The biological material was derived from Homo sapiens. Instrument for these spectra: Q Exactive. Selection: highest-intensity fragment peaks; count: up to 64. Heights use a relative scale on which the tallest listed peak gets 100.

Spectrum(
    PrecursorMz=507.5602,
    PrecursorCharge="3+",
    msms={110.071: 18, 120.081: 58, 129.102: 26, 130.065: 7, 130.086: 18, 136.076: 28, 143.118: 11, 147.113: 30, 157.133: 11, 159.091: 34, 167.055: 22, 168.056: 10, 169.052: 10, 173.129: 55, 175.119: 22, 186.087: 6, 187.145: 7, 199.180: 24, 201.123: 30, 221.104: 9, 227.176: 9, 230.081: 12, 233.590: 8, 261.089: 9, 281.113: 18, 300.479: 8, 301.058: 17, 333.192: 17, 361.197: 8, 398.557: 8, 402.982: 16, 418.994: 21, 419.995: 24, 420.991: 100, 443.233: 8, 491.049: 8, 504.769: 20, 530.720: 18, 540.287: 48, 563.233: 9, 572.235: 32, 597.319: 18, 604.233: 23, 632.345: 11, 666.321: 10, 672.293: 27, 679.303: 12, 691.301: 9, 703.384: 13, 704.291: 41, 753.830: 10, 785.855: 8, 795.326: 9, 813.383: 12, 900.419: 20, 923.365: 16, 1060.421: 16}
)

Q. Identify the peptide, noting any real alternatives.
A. ISIM(+15.99)HEDWC(+57.02)WK
Match probability: 0.99

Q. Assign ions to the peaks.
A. 147.113 is y1 | 333.192 is y2 | 679.303 is y4 | 923.365 is y6 | 1060.421 is y7 | 530.720 is y7^2 | 604.233 is y8^2 | 704.291 is y10^2 | 201.123 is b2 | 129.102 is y1-H2O | 130.086 is y1-NH3 | 572.235 is y8-CH4SO^2 | 672.293 is y10-CH4SO^2 | 443.233 is b4-H2O | 173.129 is a2 | 110.071 is immonium H | 159.091 is immonium W

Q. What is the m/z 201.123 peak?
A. That peak, m/z 201.123, is b2: the first 2 residues (IS), charge 1+.

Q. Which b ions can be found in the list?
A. b2.

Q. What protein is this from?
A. BOS complex subunit NOMO1 (NOMO1, Q15155), residues 557 to 567 (not unique: other genes encoding it, 2).